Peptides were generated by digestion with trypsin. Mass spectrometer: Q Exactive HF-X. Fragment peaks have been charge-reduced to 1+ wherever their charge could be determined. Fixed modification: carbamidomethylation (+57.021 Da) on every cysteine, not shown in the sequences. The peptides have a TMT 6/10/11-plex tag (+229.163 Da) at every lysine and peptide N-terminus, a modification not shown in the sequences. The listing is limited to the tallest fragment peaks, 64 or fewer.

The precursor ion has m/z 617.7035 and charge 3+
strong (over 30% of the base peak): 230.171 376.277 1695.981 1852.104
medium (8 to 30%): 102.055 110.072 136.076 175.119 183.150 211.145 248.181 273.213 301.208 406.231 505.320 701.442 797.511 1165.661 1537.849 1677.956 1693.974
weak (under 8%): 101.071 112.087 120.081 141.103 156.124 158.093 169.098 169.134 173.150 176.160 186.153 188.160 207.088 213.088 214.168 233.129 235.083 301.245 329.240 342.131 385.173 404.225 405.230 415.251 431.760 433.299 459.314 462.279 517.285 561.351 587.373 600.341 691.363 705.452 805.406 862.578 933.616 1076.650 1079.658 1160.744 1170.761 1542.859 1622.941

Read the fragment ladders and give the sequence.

The precursor m/z of 617.7035 at charge 3+ translates to a neutral mass of 1850.089 Da.

In the y series, reading runs from the C-terminus and begins at water plus a proton (19.018):
y1 376.277: +357.259 = K(+229.16)
y2 505.320: +129.043 = E
y3 862.578: +357.258 = K(+229.16)
y4 933.616: +71.038 = A
y6 1160.744: +227.128 = a gap, perhaps A + R, or L/I + N, or Q + V
Remaining mass between the last y ion and MH+: 690.35 = a gap that this step does not resolve

b ladder, starting at 1.007 for a proton, read from the N-terminus:
b1 301.208: +300.201 = A with the terminal +229.16
b2 415.251: +114.043 = N
b4 691.363: +276.112 = a gap, perhaps E + F
b5 805.406: +114.043 = N

b 805.406 plus y 933.616 differs from the neutral mass plus two protons by 113.08 = L/I

These steps get as far as AN<gap 276.112>NLAKEK, leaving the gaps open. Each L may be isoleucine.

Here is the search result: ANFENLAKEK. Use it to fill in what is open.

276.112 = FE (calculated 276.111)
Calculated mass 1850.087 Da; observed 1850.089 Da.

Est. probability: 0.99
Assignments:
- immonium E, 102.055
- immonium F, 120.081
- cleaved tag, 230.171
- a1, 273.213
- b1, 301.208
- y1, 376.277
- b2, 415.251
- y2, 505.320
- b4, 691.363
- b5, 805.406
- y3, 862.578
- y4, 933.616
- y6, 1160.744